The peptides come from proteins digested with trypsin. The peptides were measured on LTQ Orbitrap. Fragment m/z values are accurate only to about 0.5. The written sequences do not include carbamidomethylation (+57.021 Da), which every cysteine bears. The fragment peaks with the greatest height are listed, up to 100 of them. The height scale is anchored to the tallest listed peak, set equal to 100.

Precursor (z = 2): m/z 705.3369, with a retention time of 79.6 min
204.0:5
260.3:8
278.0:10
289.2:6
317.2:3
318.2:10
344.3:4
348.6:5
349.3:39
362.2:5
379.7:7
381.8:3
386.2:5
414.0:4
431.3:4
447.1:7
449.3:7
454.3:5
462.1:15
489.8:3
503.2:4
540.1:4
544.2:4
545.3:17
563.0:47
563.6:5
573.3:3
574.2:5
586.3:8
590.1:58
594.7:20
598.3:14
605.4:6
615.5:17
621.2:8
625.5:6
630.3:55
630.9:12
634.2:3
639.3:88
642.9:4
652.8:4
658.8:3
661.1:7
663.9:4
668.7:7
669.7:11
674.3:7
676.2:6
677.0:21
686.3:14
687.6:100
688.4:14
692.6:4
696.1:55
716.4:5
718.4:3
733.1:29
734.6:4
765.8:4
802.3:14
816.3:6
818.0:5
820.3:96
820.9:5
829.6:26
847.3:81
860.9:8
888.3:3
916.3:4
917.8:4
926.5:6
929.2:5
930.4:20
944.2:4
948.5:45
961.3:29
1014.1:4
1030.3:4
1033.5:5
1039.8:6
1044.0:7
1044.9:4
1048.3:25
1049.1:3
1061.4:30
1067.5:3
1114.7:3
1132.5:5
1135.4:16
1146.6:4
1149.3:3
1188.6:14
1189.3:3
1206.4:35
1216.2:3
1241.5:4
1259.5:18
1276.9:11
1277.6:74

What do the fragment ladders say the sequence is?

Converting the precursor at m/z 705.3369 (2+) to neutral mass gives 1408.659 Da.

Start at 19.018 (water plus a proton) and follow the y series from the C-terminus:
y2 204.0: +185.0 = a gap (could be A + N, or G + K/Q, in either order)
y(n) 563.0: +359.0 = a gap that this step does not resolve
y(n) 676.2: +113.2 = L/I
y(n) 733.1: +56.9 = G
y(n) 820.3: +87.2 = S
y(n) 948.5: +128.2 = K/Q
y(n) 1061.4: +112.9 = L/I
Beyond the last y ion, up to the whole peptide (MH+): 348.3 = a gap that this step does not resolve

b ions read from the N-terminal end; the starting point is a proton (1.007):
b2 278.0: +277.0 = a gap (could be N + Y, in either order)
b4 462.1: +184.1 = a gap (could be A + L/I, or P + S, in either order)
b5 590.1: +128.0 = K/Q
b6 677.0: +86.9 = S
b8 847.3: +170.3 = a gap (could be A + V, or G + L/I, in either order)
b9 961.3: +114.0 = N
b10 1048.3: +87.0 = S
b11 1135.4: +87.1 = S
b12 1206.4: +71.0 = A
b13 1277.6: +71.2 = A
Gap between the last b ion and the whole peptide (MH+, less water): 114.1 = N

Across the two ladders, b 278.0 to the complement of y 1061.4: 71.3 = A

These steps get as far as [gap 277.0]AL(K/Q)SGLNSSAAN, leaving the gaps open. Any L could be I.

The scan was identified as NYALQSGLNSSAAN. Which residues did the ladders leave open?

- NY: calculated 277.106, observed 277.0
The peptide's calculated mass is 1408.658 Da.

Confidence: 99%
Fragment matches:
mz,ion
204.0,y(2) +AN
563.0,y(6)
676.2,y(7) +L
733.1,y(8) +G
820.3,y(9) +S
948.5,y(10) +Q
1061.4,y(11) +L
278.0,b(2) +NY
462.1,b(4) +AL
590.1,b(5) +Q
677.0,b(6) +S
847.3,b(8) +GL
961.3,b(9) +N
1048.3,b(10) +S
1135.4,b(11) +S
1206.4,b(12) +A
1277.6,b(13) +A
802.3,y(9)-H2O
1030.3,b(10)-H2O
1259.5,b(13)-H2O
696.1,p-H2O++